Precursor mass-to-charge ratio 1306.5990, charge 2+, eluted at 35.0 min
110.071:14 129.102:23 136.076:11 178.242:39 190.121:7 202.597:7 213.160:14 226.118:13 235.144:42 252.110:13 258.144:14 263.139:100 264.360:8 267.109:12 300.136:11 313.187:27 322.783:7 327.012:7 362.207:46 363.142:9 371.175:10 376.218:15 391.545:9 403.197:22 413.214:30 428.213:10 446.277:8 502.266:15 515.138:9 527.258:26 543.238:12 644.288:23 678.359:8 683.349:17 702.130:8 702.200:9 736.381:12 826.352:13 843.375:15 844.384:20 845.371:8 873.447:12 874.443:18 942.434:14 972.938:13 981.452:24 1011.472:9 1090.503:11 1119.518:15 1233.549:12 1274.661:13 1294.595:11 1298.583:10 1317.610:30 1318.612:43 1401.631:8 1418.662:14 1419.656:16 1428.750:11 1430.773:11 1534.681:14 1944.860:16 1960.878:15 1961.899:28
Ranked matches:
- YVVMSAPSKDDTPMFVC[Carbamidomethyl]GVNHEK isolated at M+1 [90%]
Modifications: carbamidomethylation on C17; Elemental formula: C113H175N29O36S3; Monoisotopic mass: 2610.1917 Da; Share of listed intensity explained: 54%; Backbone bonds with an ion: 10 of 22; Residues whose order the peaks leave open: Y1-V2, M4-A6, P7-D11, P13-F15, G18-V19, H21-K23
Labelled peaks:
110.071 14 H immonium
129.102 23 y1-H2O
136.076 11 Y immonium
178.242 39 ?
190.121 7 ?
202.597 7 ?
213.160 14 ?
226.118 13 ?
235.144 42 a2
252.110 13 ?
258.144 14 y2-H2O
263.139 100 b2
264.360 8 ?
267.109 12 ?
300.136 11 ?
313.187 27 int. PSK
322.783 7 ?
327.012 7 ?
362.207 46 b3
363.142 9 ?
371.175 10 ?
376.218 15 ?
391.545 9 ?
403.197 22 ?
413.214 30 y3
428.213 10 int. PSKD
446.277 8 ?
502.266 15 ?
515.138 9 ?
527.258 26 y4
543.238 12 int. PSKDD
644.288 23 int. PSKDDT
678.359 8 ?
683.349 17 y6
702.130 8 ?
702.200 9 ?
736.381 12 ?
826.352 13 y7-NH3
843.375 15 y7
844.384 20 y7 13C
845.371 8 ?
873.447 12 ?
874.443 18 ?
942.434 14 y8
972.938 13 ?
981.452 24 ?
1011.472 9 ?
1090.503 11 ?
1119.518 15 ?
1233.549 12 ?
1274.661 13 ?
1294.595 11 b12
1298.583 10 ?
1317.610 30 y11
1318.612 43 y11 13C
1401.631 8 y12-NH3
1418.662 14 y12
1419.656 16 y12 13C
1428.750 11 ?
1430.773 11 ?
1534.681 14 ?
1944.860 16 ?
1960.878 15 y17
1961.899 28 ?

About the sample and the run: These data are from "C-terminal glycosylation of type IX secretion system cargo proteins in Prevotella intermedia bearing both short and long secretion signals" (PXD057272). The sample was taken from Prevotella intermedia ATCC 25611 = DSM 20706. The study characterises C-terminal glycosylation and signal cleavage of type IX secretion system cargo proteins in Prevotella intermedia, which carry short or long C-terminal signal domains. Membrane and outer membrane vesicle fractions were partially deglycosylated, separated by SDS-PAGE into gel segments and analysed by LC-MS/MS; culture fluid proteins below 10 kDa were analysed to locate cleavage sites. The sample: strain: ATCC 25611; medium: brain-heart infusion and tryptic soy broth with hemin, vitamin K and cysteine; time: 24 h growth. Proteolytic enzyme: trypsin. The mass spectrometer used for acquisition was Orbitrap Fusion Lumos.